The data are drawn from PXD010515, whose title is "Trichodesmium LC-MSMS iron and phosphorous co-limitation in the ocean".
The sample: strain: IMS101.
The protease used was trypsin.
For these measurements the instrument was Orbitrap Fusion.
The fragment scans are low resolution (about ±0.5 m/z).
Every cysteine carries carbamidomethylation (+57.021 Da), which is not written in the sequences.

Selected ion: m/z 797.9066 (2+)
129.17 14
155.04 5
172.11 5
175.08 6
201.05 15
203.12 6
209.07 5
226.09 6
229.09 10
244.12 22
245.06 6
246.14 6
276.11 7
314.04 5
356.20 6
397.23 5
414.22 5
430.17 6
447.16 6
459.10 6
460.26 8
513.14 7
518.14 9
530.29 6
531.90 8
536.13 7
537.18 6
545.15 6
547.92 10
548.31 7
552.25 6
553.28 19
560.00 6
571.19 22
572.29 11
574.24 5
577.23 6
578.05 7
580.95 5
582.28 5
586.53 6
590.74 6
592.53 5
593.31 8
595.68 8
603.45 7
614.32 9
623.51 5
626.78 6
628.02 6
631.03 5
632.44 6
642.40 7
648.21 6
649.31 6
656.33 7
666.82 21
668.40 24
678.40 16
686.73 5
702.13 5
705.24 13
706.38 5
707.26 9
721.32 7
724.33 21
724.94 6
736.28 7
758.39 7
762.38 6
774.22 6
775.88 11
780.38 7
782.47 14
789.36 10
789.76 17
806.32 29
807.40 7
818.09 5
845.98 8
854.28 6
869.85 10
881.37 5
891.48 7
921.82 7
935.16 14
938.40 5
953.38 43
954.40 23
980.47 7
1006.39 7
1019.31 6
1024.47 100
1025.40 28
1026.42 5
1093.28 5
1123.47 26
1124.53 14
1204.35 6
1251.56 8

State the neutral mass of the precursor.
1593.799 Da, i.e. (m/z − 1.00728) × 2.

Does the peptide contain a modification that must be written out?
No modifications to list.

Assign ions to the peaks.
175.08,y1 +R
460.26,y4 +EVG
648.21,y6 +ST
705.24,y7 +G
806.32,y8 +T
953.38,y9 +F
1024.47,y10 +A
1123.47,y11 +V
1251.56,y12 +K
229.09,b2 +DI
571.19,b5 +DKV
642.40,b6 +A
201.05,a2
614.32,a6
553.28,b5-H2O or y11-H2O²⁺
572.29,b5+i
706.38,y7+i
807.40,y8+i
954.40,y9+i
1025.40,y10+i
1124.53,y11+i

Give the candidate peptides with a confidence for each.
DIDKVAFTGSTEVGR
Assignment confidence: very strong, 99%